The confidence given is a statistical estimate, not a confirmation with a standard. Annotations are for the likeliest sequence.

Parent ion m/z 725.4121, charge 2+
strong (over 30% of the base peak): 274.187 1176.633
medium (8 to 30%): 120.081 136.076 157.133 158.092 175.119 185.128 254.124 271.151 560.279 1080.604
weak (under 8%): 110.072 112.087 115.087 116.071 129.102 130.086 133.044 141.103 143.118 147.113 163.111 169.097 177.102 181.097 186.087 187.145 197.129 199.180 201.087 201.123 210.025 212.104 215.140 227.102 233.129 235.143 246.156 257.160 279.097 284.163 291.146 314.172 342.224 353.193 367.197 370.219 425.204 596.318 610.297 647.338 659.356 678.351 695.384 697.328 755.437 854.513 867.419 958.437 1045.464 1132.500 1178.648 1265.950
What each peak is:
175.119	y1 +R
274.187	y2 +V
755.437	y7
854.513	y8 +V
1080.604	y10 +PE
271.151	b2 +NR
370.219	b3 +V
596.318	b5 +PE
695.384	b6 +V
1176.633	b11
158.092	y1-NH3
257.160	y2-NH3
254.124	b2-NH3
353.193	b3-NH3
678.351	b6-NH3
342.224	a3
197.129	int VP
227.102	int PE
112.087	imm. R-NH3
Sequence: NRVPEVPIVGDVR - 0.99
Modifications: none
Matched intensity: 54%
Bonds covered: 6 of 12
Measured neutral mass: 1448.810 Da
Order not fixed by the main ion series: N1-R2, P4-E5, P7-D11

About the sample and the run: Organism: Synechococcus elongatus PCC 7942 = FACHB-805. Recorded for this sample: strain: PCC 7942; material: cells; genotype: sucrose export strain (CscB-SPS); extract: streptavidin-enriched biotinylated proteins; comparison: RpaA-APEX2 bait versus parent strain without fusion. Protein digestion was performed with trypsin. The measurements were made on Q Exactive. Charge deconvolution was applied to those fragments whose charge was readable.